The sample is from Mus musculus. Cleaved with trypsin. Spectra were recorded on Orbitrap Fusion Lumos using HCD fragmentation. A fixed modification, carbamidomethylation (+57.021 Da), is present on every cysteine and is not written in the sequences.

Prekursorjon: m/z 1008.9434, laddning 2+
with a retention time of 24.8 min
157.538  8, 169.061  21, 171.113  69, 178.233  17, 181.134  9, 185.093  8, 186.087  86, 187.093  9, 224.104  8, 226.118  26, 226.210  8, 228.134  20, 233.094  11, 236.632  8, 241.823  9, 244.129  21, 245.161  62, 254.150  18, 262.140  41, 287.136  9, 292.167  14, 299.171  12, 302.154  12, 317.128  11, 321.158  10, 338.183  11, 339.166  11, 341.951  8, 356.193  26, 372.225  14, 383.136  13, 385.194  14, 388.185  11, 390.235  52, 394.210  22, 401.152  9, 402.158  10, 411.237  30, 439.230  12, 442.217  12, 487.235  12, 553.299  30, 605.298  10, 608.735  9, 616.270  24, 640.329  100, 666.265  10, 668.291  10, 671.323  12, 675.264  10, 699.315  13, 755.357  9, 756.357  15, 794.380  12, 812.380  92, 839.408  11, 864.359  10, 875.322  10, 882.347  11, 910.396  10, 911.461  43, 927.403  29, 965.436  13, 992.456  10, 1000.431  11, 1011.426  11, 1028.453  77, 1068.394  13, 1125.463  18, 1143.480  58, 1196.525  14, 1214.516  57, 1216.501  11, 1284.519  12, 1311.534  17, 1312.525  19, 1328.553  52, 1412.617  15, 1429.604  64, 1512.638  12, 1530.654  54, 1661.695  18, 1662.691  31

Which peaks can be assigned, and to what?
| m/z | ion |
|---|---|
| 171.113 | b2 |
| 186.087 | int. GQ |
| 228.134 | b3 |
| 233.094 | int. MT |
| 244.129 | y2-H2O |
| 262.140 | y2 |
| 287.136 | int. TNA |
| 292.167 | int. YK |
| 299.171 | int. LGQ |
| 317.128 | int. GQM |
| 338.183 | b4-H2O |
| 339.166 | b4-NH3 |
| 356.193 | b4 |
| 372.225 | y3-H2O |
| 388.185 | int. TTNA |
| 390.235 | y3 |
| 487.235 | b5 |
| 553.299 | y4 |
| 640.329 | y5 |
| 671.323 | b7-H2O |
| 755.357 | y6 |
| 812.380 | y7 |
| 927.403 | y8 |
| 1000.431 | parent-NH3 2+ |
| 1011.426 | y9-NH3 |
| 1028.453 | y9 |
| 1125.463 | y10-H2O |
| 1143.480 | y10 |
| 1214.516 | y11 |
| 1311.534 | y12-NH3 |
| 1328.553 | y12 |
| 1429.604 | y13 |
| 1512.638 | y14-H2O |
| 1530.654 | y14 |
| 1661.695 | y15 |
| 1662.691 | y15 isotope |

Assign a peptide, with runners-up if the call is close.
GLGQMTTNADTDGDSYKDK
Assignment confidence: very strong

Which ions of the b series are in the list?
b2, b3, b4 and b5.

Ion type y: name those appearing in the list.
y2, y3, y4, y5, y6, y7, y8, y9, y10, y11, y12, y13, y14 and y15.